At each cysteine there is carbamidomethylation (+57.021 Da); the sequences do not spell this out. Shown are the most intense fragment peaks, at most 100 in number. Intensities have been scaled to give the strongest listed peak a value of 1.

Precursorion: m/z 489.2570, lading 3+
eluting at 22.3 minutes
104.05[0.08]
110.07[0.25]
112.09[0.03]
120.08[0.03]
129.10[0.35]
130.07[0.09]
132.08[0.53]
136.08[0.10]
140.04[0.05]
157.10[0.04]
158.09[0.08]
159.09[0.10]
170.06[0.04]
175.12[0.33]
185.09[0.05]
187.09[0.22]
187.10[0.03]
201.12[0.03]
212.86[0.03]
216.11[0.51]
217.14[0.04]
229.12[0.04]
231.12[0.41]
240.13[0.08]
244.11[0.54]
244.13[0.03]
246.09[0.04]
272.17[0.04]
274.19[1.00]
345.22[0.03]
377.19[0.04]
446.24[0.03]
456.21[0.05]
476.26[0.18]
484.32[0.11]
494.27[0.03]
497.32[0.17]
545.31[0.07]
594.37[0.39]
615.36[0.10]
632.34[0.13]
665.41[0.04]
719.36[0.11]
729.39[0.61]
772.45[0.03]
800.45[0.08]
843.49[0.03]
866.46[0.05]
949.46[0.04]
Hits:
* GWVEKHPSVGDVR: 99%
PTMs: none | Elemental formula: C65H100N20O19 | Monoisotopic mass: 1464.7474 Da | Precursor error: +1.2 ppm | Share of listed intensity explained: 58% | Bond coverage: 8 of 12 | Observed mass: 1464.749 Da | Order not shown by the fragments: G1-W2, V3-K5, G10-D11
Peak annotations: 175.12 = y1 | 274.19 = y2 | 446.24 = y4 | 545.31 = y5 | 632.34 = y6 | 729.39 = y7 | 866.46 = y8 | 244.11 = b2 | 158.09 = y1-NH3 | 719.36 = b6-H2O | 216.11 = a2 | 129.10 = internal VG-CO | 157.10 = internal VG | 185.09 = internal PS | 456.21 = internal PSVGD | 494.27 = internal VEKH | 110.07 = H immonium | 112.09 = R-NH3 immonium | 159.09 = W immonium
Further peaks fit a co-eluting peptide: RTLLMNAAPPKPR [z=3] - 272.17 = y2 | 484.32 = b4 | 497.32 = y4 | 594.37 = y5 | 615.36 = b5 | 800.45 = b7

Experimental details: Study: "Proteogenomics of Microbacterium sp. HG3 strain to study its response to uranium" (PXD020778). Organism: Microbacterium sp. Sample details: strain: HG3. Proteins were subjected to digestion with trypsin. The peptides were measured on Q Exactive HF.